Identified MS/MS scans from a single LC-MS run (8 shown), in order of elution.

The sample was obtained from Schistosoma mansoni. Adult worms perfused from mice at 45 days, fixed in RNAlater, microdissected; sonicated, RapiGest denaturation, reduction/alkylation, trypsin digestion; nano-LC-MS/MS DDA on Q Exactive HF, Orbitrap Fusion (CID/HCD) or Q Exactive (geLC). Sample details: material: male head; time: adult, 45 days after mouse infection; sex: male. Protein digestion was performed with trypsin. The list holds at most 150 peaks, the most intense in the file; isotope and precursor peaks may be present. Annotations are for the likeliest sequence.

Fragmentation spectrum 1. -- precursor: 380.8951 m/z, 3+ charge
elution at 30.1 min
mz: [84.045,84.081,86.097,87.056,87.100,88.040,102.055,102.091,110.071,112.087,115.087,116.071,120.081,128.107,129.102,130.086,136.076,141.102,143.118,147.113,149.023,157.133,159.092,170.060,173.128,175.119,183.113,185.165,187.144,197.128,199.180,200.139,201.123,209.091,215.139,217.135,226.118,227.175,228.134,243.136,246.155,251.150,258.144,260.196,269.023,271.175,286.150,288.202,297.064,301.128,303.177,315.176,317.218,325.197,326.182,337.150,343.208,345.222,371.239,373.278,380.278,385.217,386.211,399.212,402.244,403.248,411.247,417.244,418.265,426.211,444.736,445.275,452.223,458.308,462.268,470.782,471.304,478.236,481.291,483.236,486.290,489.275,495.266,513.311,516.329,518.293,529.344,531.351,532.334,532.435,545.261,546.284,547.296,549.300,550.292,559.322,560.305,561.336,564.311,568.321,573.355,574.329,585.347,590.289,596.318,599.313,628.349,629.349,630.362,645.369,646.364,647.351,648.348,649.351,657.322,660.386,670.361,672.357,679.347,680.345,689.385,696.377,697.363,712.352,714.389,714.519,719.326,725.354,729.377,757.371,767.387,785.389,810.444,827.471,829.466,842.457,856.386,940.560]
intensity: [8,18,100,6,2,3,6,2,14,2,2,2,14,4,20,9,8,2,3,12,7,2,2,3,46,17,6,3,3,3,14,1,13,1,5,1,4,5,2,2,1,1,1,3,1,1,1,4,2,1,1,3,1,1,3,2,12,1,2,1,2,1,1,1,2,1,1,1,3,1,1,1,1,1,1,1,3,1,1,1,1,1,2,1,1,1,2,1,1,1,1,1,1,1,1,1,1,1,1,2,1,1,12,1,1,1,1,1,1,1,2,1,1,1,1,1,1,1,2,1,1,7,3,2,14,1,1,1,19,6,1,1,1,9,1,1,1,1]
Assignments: y1 at 175.119 | y2 at 246.155 | y3 at 343.208 | y4 at 471.304 | y5 at 585.347 | y6 at 714.389 | y7 at 827.471 | y8 at 940.560 | y8^2 at 470.782 | b2 at 201.123 | y3-H2O at 325.197 | y3-NH3 at 326.182 | y5-NH3 at 568.321 | y6-H2O at 696.377 | y6-NH3 at 697.363 | y7-NH3 at 810.444 | y8-NH3^2 at 462.268 | b2-H2O at 183.113 | a2 at 173.128 | int IL-CO at 199.180 | int LE-CO at 215.139 | int IL at 227.175 | int LE at 243.136 | E-H2O immonium at 84.045 | K-NH3 immonium at 84.081 | L/I immonium at 86.097 | N immonium at 87.056 | E immonium at 102.055 | R-NH3 immonium at 112.087 | L/I immonium+i at 87.100
Sequence: SILLENKPAR
How sure: very strong

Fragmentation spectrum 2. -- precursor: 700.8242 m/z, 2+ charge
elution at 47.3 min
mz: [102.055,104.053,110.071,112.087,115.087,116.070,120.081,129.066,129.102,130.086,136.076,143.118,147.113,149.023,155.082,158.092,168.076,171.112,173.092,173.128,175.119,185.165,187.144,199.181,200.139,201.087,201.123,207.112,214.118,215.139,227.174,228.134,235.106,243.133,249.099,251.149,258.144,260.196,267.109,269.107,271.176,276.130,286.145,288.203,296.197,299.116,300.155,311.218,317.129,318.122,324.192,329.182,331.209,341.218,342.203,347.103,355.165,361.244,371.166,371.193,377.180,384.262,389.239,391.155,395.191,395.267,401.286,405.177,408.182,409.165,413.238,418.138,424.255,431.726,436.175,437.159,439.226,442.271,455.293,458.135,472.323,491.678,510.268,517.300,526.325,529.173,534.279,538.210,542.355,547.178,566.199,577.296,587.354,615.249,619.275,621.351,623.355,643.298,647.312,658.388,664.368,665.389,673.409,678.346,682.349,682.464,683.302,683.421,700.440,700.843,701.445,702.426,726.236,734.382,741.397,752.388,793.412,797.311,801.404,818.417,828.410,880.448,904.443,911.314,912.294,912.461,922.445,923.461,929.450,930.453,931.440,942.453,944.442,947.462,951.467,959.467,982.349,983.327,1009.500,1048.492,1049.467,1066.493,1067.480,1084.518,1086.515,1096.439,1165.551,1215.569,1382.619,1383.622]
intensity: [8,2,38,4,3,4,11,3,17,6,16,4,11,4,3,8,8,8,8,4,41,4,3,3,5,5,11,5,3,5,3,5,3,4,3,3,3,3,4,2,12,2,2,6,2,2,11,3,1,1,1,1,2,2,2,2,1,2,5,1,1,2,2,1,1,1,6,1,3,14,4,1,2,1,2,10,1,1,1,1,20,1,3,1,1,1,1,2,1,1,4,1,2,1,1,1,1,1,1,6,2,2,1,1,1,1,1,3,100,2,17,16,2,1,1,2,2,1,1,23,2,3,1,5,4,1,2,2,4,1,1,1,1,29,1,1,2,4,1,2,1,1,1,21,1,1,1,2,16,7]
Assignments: y1 at 175.119 | y2 at 288.203 | y3 at 401.286 | y4 at 472.323 | y5 at 587.354 | y6 at 658.388 | y7 at 818.417 | y8 at 947.462 | y9 at 1084.518 | y10 at 1215.569 | b3 at 317.129 | y2-NH3 at 271.176 | y3-NH3 at 384.262 | y4-NH3 at 455.293 | y8-H2O at 929.450 | b2-H2O at 168.076 | b3-H2O at 299.116 | b4-H2O at 436.175 | b4-NH3 at 437.159 | b5-NH3 at 566.199 | b6-NH3 at 726.236 | b8-H2O at 911.314 | b8-NH3 at 912.294 | b9-H2O at 982.349 | b9-NH3 at 983.327 | b9-H2O^2 at 491.678 | a2 at 158.092 | int IL-CO at 199.181 | int IL at 227.174 | int HE-H2O at 249.099 | int HE at 267.109 | int MH at 269.107 | int DAI at 300.155 | int C[Carbamidomethyl]AD at 347.103 | int ADAI at 371.193 | int DAIL at 413.238 | int C[Carbamidomethyl]ADA at 418.138 | E immonium at 102.055 | M immonium at 104.053 | H immonium at 110.071 | R-NH3 immonium at 112.087 | y8-H2O+i at 930.453
Sequence: QGMHEC[Carbamidomethyl]ADAILR
How sure: very strong

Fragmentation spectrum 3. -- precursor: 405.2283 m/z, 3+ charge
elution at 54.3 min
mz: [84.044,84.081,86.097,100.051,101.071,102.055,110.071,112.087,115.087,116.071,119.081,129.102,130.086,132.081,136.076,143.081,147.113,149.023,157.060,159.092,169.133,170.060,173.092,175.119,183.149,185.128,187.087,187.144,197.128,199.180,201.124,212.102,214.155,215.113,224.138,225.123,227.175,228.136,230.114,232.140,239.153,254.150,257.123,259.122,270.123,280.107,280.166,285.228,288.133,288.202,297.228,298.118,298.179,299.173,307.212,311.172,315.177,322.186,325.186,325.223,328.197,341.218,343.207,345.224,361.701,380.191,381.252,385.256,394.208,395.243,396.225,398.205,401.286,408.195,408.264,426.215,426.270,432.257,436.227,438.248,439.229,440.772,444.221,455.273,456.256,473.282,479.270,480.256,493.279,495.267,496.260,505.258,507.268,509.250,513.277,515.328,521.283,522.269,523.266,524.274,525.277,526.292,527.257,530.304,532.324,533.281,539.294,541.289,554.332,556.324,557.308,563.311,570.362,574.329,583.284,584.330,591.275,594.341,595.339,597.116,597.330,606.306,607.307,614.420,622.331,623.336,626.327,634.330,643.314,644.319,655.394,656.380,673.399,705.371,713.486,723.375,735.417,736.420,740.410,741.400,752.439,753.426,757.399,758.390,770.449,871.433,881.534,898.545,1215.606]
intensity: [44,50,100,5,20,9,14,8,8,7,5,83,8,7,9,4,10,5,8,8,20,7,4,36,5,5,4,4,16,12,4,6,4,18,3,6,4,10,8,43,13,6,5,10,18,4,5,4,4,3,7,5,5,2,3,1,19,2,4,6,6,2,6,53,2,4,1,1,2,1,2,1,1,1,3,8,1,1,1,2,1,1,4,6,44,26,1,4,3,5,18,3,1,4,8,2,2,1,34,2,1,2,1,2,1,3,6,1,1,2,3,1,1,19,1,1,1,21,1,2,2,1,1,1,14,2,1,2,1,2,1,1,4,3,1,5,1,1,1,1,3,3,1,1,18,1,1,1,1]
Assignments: y1 at 175.119 | y2 at 232.140 | y3 at 345.224 | y4 at 473.282 | y5 at 574.329 | y6 at 673.399 | y7 at 770.449 | y8 at 898.545 | b3 at 444.221 | y2-NH3 at 215.113 | y3-NH3 at 328.197 | y4-H2O at 455.273 | y4-NH3 at 456.256 | y5-H2O at 556.324 | y5-NH3 at 557.308 | y6-H2O at 655.394 | y7-H2O at 752.439 | y7-NH3 at 753.426 | y8-H2O^2 at 440.772 | b2-H2O at 298.118 | b3-H2O at 426.215 | b4-H2O at 523.266 | b5-H2O at 622.331 | b6-H2O at 723.375 | a1 at 102.055 | a2 at 288.133 | int PV-CO at 169.133 | int PV at 197.128 | int VT at 201.124 | int TQ-H2O at 212.102 | int TQ at 230.114 | int QLG at 299.173 | int KPV at 325.223 | int KPVT at 426.270 | E-H2O immonium at 84.044 | K-NH3 immonium at 84.081 | L/I immonium at 86.097 | Q immonium at 101.071 | R-NH3 immonium at 112.087 | W immonium at 159.092 | b4-H2O+i at 524.274 | b4-H2O+2i at 525.277 | b5-H2O+i at 623.336
Sequence: EWKPVTQLGR
How sure: very strong

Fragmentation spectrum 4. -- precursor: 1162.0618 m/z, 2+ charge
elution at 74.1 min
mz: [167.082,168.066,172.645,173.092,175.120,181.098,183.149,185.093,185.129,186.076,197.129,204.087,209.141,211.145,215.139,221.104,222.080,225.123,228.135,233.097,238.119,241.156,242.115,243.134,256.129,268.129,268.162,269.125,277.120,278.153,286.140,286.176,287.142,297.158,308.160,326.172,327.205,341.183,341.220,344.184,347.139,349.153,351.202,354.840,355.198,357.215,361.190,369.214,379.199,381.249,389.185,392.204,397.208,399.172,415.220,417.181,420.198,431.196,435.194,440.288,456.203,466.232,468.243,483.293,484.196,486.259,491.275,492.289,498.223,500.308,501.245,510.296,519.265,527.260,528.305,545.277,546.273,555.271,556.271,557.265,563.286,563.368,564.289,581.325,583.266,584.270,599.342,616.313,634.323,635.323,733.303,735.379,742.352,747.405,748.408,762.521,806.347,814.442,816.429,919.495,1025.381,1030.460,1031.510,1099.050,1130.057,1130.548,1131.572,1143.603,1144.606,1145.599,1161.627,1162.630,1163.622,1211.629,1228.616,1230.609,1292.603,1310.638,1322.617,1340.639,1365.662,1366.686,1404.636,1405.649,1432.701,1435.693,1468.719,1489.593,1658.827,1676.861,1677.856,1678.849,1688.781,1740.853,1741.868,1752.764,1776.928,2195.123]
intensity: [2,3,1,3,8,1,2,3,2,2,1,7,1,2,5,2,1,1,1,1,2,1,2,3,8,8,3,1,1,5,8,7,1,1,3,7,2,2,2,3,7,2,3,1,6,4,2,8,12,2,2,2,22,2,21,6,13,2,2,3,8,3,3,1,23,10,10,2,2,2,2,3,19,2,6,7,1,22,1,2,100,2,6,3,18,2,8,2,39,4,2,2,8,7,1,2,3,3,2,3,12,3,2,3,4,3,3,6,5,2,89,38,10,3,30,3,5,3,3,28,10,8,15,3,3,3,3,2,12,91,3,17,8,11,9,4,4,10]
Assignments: y1 at 175.120 | y12 at 1292.603 | y16 at 1740.853 | b3 at 347.139 | b4 at 484.196 | b5 at 583.266 | b9 at 1031.510 | y8-CH4SO at 814.442 | y11-CH4SO at 1131.572 | y12-CH4SO at 1228.616 | y16-CH4SO at 1676.861 | b4-CH4SO at 420.198 | b5-CH4SO at 519.265 | a4 at 456.203 | a5 at 555.271 | prec-CH4SO^2 at 1130.057 | a5+i at 556.271 | b5+i at 584.270 | y16-CH4SO+i at 1677.856 | y16+i at 1741.868
Sequence: M[Oxidation]AQHVPTLHPTSEELSIGGM[Oxidation]R
How sure: strong

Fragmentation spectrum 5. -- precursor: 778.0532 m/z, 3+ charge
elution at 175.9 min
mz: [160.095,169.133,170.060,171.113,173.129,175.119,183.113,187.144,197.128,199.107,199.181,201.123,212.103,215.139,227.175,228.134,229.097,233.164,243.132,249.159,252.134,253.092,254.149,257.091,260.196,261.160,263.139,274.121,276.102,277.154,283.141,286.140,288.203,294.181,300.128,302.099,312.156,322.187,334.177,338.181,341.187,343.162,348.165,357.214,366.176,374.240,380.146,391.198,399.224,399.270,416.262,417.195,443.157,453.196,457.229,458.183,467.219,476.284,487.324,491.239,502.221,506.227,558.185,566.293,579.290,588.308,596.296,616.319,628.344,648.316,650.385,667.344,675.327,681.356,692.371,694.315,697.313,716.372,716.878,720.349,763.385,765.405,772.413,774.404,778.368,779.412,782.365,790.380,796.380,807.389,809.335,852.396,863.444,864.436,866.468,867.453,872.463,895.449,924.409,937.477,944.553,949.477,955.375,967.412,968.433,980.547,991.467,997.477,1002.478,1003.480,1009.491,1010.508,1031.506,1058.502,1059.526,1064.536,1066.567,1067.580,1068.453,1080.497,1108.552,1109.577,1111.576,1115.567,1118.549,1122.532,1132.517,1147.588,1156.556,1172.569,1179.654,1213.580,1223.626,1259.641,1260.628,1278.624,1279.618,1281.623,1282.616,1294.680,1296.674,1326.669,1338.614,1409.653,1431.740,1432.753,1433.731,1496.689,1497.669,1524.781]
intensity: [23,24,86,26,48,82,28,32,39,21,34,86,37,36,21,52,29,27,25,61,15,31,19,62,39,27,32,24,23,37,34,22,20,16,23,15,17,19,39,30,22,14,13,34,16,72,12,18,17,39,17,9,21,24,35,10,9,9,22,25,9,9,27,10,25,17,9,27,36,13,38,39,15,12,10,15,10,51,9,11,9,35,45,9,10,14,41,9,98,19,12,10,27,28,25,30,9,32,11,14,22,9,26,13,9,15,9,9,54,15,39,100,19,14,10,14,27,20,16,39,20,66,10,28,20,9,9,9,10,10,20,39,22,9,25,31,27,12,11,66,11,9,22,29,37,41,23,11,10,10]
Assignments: y2 at 260.196 | y3 at 374.240 | y4 at 487.324 | y5 at 650.385 | y6 at 765.405 | y7 at 866.468 | y9 at 1066.567 | y10 at 1179.654 | y11 at 1294.680 | y12 at 1431.740 | y12^2 at 716.372 | b2 at 274.121 | y3-NH3 at 357.214 | y19-H2O^2 at 1064.536 | y12^2+i at 716.878 | y12+i at 1432.753
Sequence: WSADDLNVHDLSLTDYINIK
How sure: strong

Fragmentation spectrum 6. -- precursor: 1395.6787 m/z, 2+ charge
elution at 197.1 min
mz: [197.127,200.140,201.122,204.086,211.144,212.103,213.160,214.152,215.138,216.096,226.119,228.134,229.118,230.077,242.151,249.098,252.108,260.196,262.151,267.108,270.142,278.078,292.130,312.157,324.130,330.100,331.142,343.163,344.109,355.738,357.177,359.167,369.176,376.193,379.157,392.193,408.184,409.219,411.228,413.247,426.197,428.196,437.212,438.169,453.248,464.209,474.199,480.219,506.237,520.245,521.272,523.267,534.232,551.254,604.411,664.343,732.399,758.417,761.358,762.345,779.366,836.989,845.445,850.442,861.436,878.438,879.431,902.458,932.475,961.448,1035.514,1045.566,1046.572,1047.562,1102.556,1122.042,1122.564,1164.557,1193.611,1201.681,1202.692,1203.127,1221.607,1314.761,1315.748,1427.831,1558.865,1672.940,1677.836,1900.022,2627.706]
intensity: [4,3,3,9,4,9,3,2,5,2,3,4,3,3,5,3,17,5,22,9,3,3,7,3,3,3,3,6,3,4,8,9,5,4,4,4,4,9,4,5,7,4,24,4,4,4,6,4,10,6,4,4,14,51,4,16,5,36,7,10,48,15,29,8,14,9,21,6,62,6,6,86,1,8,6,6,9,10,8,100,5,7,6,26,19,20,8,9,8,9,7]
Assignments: y2 at 260.196 | y6 at 732.399 | y7 at 861.436 | y9 at 1035.514 | y10 at 1164.557 | b2 at 242.151 | b3 at 357.177 | a2 at 214.152
Sequence: QLDLSYQYNQFLIESSETANWIK
How sure: strong

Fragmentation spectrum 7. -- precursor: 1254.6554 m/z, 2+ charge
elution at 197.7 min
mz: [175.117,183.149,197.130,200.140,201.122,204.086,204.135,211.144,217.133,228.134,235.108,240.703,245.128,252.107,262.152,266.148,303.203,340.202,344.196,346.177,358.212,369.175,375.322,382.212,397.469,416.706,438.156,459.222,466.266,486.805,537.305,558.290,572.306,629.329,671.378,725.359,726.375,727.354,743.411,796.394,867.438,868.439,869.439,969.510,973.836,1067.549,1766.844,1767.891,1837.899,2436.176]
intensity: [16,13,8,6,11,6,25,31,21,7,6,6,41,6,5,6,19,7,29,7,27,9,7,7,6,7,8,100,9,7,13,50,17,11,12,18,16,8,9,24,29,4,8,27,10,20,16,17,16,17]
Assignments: y2 at 204.135 | y3 at 303.203 | y4 at 466.266 | y5 at 537.305 | y7 at 725.359 | y8 at 796.394 | y9 at 867.438 | y11 at 1067.549 | b2 at 211.144 | b3 at 358.212 | b5 at 572.306 | b6 at 671.378 | b3-H2O at 340.202 | b10-H2O at 969.510 | a2 at 183.149 | int PFV at 344.196 | int PFVD at 459.222 | int PFVDV at 558.290 | int PFVDVA at 629.329 | y9+i at 868.439
Sequence: LPFVDVATGSLGQGVSIAAGMAYVGK
How sure: strong

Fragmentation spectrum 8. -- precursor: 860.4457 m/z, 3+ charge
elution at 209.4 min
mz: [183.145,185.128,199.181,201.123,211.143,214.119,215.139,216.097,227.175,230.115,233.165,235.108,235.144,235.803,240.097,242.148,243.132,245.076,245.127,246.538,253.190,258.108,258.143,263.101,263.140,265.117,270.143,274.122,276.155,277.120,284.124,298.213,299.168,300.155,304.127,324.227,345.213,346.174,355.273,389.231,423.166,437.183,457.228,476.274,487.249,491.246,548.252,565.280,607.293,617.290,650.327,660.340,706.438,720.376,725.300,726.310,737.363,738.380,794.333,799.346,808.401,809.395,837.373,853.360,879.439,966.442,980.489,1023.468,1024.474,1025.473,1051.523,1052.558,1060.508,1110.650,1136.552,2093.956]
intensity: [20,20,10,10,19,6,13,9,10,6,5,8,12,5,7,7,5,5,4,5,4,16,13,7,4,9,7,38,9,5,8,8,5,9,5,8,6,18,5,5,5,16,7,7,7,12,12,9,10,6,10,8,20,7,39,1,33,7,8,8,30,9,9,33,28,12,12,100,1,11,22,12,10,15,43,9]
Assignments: y5 at 725.300 | y6 at 853.360 | y7 at 966.442 | y8 at 1023.468 | y9 at 1136.552 | b2 at 185.128 | b3 at 298.213 | int PLL at 324.227 | y8+i at 1024.474
Sequence: LAIIEYMPLLASQLGLQC[Carbamidomethyl]FNER
How sure: strong